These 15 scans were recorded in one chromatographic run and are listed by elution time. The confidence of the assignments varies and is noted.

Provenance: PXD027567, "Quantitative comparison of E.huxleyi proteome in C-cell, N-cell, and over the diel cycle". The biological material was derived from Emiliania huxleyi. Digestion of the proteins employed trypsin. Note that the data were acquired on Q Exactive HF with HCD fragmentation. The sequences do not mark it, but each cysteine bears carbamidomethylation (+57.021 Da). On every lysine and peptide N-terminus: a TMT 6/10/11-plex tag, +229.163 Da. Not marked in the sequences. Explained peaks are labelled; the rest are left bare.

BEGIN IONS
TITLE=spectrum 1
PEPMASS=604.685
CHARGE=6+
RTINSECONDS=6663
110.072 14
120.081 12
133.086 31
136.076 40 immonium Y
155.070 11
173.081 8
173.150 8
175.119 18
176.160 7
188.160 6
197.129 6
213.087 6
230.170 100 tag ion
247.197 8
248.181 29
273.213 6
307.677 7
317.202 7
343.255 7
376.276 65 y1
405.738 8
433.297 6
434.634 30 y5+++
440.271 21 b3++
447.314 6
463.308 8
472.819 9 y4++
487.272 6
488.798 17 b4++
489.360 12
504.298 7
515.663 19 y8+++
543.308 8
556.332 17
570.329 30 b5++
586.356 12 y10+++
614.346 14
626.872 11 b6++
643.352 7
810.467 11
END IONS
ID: KYEPYLNSQIGNPDGADKPNKK picked at isotope +1 (prob. 90%)
Elemental formula: C149[13C]20H270N35[15N]5O46; Order not shown by the fragments: K1-E3, N7-N12, P13-D14, G15-D17, P19-K21

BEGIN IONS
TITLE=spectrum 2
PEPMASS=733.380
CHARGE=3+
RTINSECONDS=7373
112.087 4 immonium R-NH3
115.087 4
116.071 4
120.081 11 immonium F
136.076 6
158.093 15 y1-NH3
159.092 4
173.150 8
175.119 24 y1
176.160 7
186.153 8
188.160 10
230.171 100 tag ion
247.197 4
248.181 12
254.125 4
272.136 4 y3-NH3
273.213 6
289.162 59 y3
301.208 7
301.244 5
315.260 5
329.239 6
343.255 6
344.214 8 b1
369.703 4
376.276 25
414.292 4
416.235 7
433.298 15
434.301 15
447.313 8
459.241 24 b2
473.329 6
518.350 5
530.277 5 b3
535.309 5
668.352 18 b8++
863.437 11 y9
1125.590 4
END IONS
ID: NDAFKGEDAGFAIN[+0.9840]GGR (prob. 75%)

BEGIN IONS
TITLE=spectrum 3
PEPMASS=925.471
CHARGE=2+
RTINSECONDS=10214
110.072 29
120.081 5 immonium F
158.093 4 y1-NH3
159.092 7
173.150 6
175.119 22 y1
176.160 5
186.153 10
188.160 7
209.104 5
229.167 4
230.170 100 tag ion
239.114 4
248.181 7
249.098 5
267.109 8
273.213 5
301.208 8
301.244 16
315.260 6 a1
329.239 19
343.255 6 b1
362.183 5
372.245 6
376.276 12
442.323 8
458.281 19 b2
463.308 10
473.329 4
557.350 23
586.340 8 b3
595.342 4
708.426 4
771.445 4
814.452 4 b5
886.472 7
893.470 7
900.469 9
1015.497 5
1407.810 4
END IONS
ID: LDQVEAAFAEQQDR picked at isotope +1 (prob. 80%)

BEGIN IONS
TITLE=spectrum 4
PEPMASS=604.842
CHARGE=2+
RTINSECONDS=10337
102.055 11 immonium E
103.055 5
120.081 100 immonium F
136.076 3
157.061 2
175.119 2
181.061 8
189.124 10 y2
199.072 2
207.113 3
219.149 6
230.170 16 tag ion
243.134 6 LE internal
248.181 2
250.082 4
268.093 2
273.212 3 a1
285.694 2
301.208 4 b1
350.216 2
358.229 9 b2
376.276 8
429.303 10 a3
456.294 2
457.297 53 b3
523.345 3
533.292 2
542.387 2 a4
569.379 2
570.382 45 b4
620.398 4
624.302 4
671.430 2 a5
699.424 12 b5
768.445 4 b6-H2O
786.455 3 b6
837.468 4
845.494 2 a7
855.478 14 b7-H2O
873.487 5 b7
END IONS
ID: AGVLESSFVA (prob. 99%)
Elemental formula: C52[13C]4H90N11[15N]O17; Order not shown by the fragments: V9-A10

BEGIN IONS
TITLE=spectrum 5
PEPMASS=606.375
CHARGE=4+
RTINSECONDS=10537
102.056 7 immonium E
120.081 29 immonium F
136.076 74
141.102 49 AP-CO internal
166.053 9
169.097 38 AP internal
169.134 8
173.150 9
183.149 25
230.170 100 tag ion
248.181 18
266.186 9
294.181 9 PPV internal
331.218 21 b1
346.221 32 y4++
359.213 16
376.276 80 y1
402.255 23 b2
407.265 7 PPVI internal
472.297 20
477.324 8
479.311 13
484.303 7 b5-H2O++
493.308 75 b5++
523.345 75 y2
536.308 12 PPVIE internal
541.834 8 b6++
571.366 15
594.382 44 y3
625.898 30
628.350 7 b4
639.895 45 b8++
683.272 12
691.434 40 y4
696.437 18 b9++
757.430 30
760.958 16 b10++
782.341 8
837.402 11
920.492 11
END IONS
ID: TAPEKPPVIEPLPAFK picked at isotope +1 (prob. 99%)
Elemental formula: C107[13C]12H192N21[15N]3O28; Order not shown by the fragments: P3-E4, P7-V8, P11-L12

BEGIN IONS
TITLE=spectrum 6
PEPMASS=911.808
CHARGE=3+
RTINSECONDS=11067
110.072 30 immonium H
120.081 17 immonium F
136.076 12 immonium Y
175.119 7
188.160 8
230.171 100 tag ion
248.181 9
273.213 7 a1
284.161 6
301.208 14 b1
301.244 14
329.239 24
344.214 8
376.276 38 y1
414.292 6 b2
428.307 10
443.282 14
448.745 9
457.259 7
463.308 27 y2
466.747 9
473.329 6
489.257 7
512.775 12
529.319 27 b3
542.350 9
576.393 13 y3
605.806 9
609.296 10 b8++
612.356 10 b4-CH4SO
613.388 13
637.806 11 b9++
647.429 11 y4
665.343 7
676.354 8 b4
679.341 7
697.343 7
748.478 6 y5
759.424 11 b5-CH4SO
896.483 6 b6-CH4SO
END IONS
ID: AIDM[+15.9949]FHQEGFYVETATALSK picked at isotope +1 (prob. 99%)
Elemental formula: C118[13C]8H192N26[15N]2O37S; Source protein: 2-oxoglutarate reductase (EMIHUDRAFT_420632, R1D8F9); Order not shown by the fragments: F5-E8, F10-A15

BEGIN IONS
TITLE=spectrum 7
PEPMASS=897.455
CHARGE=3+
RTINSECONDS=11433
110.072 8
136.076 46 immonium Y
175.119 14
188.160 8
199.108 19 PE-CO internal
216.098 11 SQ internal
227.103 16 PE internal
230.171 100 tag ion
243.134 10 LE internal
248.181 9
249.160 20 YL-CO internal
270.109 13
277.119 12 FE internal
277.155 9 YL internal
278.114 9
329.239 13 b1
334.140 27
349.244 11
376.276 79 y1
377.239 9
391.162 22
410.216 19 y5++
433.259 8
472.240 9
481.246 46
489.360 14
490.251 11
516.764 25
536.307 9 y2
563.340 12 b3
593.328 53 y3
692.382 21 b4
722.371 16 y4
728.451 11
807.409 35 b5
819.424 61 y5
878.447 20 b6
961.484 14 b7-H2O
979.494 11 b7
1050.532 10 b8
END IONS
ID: VSFEDATASSQYLELPEGCK picked at isotope +1 (prob. 99%)
Elemental formula: C112[13C]8H187N25[15N]2O40S; Order not shown by the fragments: S2-F3, S9-L15

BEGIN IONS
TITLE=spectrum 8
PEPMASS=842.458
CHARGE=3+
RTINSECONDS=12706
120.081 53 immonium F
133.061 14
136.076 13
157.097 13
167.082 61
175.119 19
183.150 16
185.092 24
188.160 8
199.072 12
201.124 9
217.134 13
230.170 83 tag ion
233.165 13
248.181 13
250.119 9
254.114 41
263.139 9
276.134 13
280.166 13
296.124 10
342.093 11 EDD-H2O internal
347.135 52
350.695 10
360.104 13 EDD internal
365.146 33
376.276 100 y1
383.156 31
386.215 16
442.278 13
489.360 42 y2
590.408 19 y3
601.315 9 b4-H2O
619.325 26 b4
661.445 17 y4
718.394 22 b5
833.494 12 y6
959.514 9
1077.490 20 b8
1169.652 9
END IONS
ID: SSNTVEDDLIIFQGDATLK picked at isotope +1 (prob. 90%)
Elemental formula: C105[13C]8H184N24[15N]2O38; Source protein: Uncharacterized protein (EMIHUDRAFT_200144, R1FV97); Order not shown by the fragments: S1-T4, E6-D8, L9-Q13, G14-D15

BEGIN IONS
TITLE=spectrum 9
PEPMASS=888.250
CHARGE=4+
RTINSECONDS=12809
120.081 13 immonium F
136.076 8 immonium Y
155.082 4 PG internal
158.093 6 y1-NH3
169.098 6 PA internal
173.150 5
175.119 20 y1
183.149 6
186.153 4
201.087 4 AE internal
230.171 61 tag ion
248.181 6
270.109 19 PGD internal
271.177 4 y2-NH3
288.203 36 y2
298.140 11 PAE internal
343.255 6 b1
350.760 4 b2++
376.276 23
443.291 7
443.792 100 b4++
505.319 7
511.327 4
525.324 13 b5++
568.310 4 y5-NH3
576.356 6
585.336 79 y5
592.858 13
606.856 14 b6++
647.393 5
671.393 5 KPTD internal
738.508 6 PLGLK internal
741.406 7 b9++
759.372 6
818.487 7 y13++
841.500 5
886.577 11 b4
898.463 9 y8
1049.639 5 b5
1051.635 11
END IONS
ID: LKADYYPGDLGFDPLGLKPTDPAELR picked at isotope +1 (prob. 90%)
Elemental formula: C156[13C]12H261N34[15N]3O46; Order not shown by the fragments: A3-D4, P7-D9, L10-D13, P14-K18, P19-D21, P22-E24

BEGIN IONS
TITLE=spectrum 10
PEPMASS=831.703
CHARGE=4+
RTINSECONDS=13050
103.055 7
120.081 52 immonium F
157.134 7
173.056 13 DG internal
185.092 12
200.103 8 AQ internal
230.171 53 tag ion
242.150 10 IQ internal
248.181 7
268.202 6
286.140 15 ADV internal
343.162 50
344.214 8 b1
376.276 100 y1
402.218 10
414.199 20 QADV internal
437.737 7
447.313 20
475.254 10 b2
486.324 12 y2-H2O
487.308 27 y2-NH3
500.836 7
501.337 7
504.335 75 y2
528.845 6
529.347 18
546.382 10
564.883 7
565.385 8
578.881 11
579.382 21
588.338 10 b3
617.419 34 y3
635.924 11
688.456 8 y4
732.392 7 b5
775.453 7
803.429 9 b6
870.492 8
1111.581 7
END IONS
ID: NMISGAAQADVALLM[+15.9949]VPADGNFTTAIQK picked at isotope +2 (prob. 85%)
Elemental formula: C139[13C]8H243N35[15N]2O45S2; Order not shown by the fragments: S4-G5, A7-T24

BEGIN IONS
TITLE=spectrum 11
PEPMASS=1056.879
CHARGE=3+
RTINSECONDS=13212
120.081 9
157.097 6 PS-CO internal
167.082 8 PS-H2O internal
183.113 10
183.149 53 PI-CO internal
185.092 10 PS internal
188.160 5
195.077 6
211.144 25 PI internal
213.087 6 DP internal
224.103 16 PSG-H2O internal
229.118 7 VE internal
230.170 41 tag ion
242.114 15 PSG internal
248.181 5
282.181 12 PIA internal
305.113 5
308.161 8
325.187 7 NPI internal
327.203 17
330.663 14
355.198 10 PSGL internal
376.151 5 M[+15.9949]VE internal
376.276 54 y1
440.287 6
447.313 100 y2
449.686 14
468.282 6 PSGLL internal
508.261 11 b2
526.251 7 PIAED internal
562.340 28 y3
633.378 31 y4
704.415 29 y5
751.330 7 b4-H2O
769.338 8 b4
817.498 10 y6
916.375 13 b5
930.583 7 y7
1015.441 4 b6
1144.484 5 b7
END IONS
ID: YDCTM[+15.9949]VEVNPIAEDPSGLLLAADAK picked at isotope +2 (prob. 99%)
Elemental formula: C132[13C]8H226N30[15N]2O46S2; Source protein: Succinate--CoA ligase [ADP-forming] subunit beta, mitochondrial (EMIHUDRAFT_436533, R1C2C0); Order not shown by the fragments: Y1-D2, C3-T4, V8-L18

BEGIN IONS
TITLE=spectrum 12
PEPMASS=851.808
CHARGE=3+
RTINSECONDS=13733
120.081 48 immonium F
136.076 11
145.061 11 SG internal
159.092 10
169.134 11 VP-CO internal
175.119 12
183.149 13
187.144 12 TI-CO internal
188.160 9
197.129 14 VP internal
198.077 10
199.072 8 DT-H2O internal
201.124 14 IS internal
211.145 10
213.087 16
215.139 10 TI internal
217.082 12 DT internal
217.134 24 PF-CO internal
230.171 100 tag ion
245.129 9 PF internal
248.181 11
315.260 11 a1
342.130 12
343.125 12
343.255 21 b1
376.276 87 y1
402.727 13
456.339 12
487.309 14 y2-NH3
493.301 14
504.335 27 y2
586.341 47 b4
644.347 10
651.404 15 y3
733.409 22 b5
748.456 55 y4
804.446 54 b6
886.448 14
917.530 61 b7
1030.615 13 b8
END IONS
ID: LAGDFALISGDTISDVPFQK picked at isotope +1 (prob. 99%)
Elemental formula: C111[13C]8H188N24[15N]2O35; Order not shown by the fragments: A2-D4, S9-V16

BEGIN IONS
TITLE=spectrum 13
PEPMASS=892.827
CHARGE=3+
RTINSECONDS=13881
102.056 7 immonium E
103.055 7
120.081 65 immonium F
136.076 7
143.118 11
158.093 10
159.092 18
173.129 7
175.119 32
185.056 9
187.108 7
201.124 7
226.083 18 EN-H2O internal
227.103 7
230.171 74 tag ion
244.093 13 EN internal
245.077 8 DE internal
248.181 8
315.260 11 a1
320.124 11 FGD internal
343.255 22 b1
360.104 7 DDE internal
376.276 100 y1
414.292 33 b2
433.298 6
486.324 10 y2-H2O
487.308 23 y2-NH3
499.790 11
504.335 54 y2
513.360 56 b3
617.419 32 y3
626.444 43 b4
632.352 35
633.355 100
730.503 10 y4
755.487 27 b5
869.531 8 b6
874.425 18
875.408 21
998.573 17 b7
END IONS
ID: IAVIENEFGDVGIDDELLQK picked at isotope +1 (prob. 99%)
Elemental formula: C114[13C]8H197N25[15N]2O39; Source protein: CobW/HypB/UreG nucleotide-binding domain-containing protein (EMIHUDRAFT_223952, R1FJ59); Order not shown by the fragments: F8-E16

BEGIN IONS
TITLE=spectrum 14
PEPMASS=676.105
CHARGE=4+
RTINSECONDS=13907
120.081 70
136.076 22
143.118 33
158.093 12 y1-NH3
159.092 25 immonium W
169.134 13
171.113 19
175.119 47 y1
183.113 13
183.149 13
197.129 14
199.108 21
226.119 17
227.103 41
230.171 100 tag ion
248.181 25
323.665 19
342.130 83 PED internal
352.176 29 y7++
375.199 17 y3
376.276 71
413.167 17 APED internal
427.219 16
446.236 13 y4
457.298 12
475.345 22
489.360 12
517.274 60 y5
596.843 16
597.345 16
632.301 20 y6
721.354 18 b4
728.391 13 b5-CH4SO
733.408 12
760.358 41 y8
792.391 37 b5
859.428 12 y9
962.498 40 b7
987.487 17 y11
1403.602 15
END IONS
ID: WM[+15.9949]TGALGIAPEDILGAVGADAAAER picked at isotope +1 (prob. 95%)
Elemental formula: C115[13C]4H191N30[15N]O38S; Source protein: Nitroreductase domain-containing protein (EMIHUDRAFT_352067, R1DF81); Order not shown by the fragments: W1-G4, L6-G7, I8-L14, G15-A16, A23-E24

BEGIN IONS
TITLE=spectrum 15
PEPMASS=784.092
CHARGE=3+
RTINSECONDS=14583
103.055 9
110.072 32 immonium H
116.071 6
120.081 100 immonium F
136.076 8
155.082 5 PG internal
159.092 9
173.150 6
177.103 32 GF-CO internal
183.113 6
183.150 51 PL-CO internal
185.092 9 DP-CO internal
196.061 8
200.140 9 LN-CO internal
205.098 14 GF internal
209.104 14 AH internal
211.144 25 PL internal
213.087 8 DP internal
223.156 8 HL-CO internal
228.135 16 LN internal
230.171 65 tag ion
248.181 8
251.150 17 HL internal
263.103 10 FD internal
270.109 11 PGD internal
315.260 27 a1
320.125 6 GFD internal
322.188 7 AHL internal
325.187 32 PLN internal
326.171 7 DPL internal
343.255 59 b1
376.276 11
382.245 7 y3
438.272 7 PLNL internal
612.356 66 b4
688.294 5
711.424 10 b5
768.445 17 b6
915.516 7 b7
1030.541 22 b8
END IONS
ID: LPGDVGFDPLNLAETEAHLL (prob. 85%)
Elemental formula: C104[13C]4H169N24[15N]O33; Source protein: Light harvesting protein (Lhcf46_1, R1DB89); Order not shown by the fragments: P2-D4, P9-A17, H18-L20